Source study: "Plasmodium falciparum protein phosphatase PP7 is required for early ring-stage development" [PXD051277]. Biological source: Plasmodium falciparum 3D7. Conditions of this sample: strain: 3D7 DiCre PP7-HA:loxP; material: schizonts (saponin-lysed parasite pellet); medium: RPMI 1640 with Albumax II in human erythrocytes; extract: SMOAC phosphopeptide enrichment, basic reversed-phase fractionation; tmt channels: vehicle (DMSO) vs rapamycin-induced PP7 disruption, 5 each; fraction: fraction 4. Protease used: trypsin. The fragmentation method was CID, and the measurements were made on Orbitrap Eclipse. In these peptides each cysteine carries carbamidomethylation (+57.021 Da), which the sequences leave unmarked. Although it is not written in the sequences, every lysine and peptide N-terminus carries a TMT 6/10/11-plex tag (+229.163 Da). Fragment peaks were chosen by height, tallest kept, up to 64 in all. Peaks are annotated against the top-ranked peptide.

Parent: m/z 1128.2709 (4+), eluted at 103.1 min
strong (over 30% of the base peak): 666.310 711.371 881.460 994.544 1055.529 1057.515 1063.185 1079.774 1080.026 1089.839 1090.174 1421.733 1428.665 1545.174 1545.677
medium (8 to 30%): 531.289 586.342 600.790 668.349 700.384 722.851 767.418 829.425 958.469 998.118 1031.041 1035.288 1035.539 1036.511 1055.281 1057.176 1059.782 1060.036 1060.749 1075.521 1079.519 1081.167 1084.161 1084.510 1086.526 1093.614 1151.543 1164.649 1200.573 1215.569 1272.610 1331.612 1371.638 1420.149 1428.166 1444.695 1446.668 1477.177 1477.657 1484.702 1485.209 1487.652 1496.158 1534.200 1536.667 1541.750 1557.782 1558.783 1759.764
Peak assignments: y4 (531.289); y5 (668.349); y6 (767.418); y7 (881.460); y8 (994.544); y9 (1093.614); y10 (1164.649); y12 (1421.733); y12 2+ (711.371); y18 2+ (1036.511); y21 2+ (1215.569); b3 (586.342); b4 (700.384); b5 (829.425); b6 (958.469); b7 (1086.526); b8 (1200.573); b9 (1331.612); b10 (1444.695); b11 (1557.782); b24 2+ (1545.174); y25-H3PO4 2+ (1428.166); y26-H3PO4 2+ (1484.702); b24-NH3 2+ (1536.667); y25-H3PO4 2+ M+1 (1428.665); y26-H3PO4 2+ M+1 (1485.209); b24 2+ M+1 (1545.677); b11 M+1 (1558.783)
Matches:
1. NIENEEQNMLINS[+79.9663]EIENDGNHNEVPCAVINVHENIR	confident
Mods: phosphorylation on S13 | Precursor mass error: +0.4 ppm | Intensity explained: 47% | Backbone bonds with an ion: 19 of 35 | Observed mass: 4509.054 Da